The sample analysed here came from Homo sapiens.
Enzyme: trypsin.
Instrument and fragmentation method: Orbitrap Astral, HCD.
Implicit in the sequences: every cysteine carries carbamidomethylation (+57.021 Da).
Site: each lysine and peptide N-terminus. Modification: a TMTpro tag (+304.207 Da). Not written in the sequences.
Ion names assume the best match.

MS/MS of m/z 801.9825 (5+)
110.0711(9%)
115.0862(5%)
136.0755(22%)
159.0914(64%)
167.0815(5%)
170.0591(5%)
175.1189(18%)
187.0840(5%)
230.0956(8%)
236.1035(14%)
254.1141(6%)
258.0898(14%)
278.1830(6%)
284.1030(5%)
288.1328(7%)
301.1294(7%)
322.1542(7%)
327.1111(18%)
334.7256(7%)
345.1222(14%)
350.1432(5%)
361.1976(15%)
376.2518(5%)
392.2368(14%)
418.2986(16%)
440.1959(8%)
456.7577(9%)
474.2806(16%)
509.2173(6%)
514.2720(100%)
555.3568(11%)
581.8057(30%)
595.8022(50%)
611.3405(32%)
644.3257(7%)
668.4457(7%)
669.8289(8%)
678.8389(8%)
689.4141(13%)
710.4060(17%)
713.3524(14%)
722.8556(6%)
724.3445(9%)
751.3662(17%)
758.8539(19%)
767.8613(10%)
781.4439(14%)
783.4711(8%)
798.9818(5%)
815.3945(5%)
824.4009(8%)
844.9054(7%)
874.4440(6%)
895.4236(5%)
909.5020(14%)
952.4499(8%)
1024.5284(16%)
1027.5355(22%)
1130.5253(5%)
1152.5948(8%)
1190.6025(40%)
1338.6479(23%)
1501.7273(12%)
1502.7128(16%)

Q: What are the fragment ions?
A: 110.07: imm. H, 136.08: imm. Y, 159.09: imm. W, 175.12: y1, 230.10: int. PC-28, 258.09: int. PC, 278.18: b2^2+, 288.13: int. TW, 301.13: int. NW, 327.11: int. PCS-18, 334.73: b3^2+, 345.12: int. PCS, 361.20: y2, 392.24: b4^2+, 418.30: b1, 456.76: b5^2+, 474.28: y3, 514.27: b6^2+, 555.36: b2, 595.80: b7^2+, 611.34: y4, 644.33: b8^2+, 668.45: b3, 669.83: y11^2+, 710.41: y5, 724.34: b9^2+, 751.37: y12^2+, 758.85: b10-18^2+, 767.86: b10^2+, 781.44: y6, 783.47: b4, 815.39: b11-18^2+, 824.40: b11^2+, 909.50: y7, 1024.53: y8, 1027.54: b6, 1130.53: y18^2+, 1152.59: y9, 1190.60: b7, 1338.65: y11, 1501.73: y12

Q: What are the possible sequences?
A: LHLDEDYPCSLVGNWNTWYGEQDQAVHLWR
Assignment confidence: very strong, 99%